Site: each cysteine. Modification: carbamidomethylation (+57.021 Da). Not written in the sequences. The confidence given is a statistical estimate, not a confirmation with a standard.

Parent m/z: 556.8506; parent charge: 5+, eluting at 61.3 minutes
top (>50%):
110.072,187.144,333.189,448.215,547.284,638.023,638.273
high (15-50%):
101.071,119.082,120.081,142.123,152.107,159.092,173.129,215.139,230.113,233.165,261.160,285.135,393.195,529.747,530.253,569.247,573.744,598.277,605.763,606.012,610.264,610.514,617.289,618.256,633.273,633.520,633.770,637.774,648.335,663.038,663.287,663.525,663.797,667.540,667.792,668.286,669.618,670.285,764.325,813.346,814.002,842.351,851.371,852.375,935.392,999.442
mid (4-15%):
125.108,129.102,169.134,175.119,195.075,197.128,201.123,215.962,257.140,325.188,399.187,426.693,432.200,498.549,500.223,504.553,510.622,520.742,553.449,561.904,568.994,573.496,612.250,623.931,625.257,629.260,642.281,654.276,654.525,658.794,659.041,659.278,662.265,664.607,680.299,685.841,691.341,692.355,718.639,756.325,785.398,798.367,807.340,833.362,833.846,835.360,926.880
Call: LTQFHFHWGN(+0.98)SNDHGSEHTVDGTR
Assignment confidence: fair, 80%
Competing matches: LTQFHFHWGNSN(+0.98)DHGSEHTVDGTR (speculative, 10%)
Too few site-determining ions to place the modification firmly.
Fragment assignments, assuming the first: 175.12 (y1) | 333.19 (y3) | 448.22 (y4) | 547.28 (y5) | 648.34 (y6) | 785.40 (y7) | 393.20 (y7++) | 529.75 (y10++) | 598.28 (y11++) | 399.19 (y11+++) | 756.33 (y14++) | 504.55 (y14+++) | 842.35 (y16++) | 561.90 (y16+++) | 935.39 (y17++) | 623.93 (y17+++) | 669.62 (y18+++) | 718.64 (y19+++) | 764.33 (y20+++) | 813.35 (y21+++) | 215.14 (b2) | 530.25 (y5-NH3) | 520.74 (y10-H2O++) | 833.85 (y16-NH3++) | 926.88 (y17-NH3++) | 197.13 (b2-H2O) | 325.19 (b3-H2O) | 187.14 (a2) | 553.45 (parent-NH3^5) | 173.13 (int(TV-CO)) | 201.12 (int(TV)) | 230.11 (int(TQ)) | 257.14 (int(FH-CO)) | 285.14 (int(FH)) | 432.20 (int(FHF)) | 101.07 (Q immonium) | 110.07 (H immonium) | 120.08 (F immonium) | 159.09 (W immonium)

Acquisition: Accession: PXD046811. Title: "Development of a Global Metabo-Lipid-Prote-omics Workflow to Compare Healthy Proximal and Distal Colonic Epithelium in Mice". The origin of the sample is Mus musculus. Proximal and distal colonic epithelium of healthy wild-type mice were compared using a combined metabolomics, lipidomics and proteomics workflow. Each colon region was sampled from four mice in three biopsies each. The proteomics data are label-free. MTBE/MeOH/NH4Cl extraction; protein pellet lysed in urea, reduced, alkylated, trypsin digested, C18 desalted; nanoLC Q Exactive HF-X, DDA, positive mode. The sample: genotype: wild type; health: healthy. Proteolysis: trypsin. Which instrument and fragmentation? Q Exactive HF-X and HCD.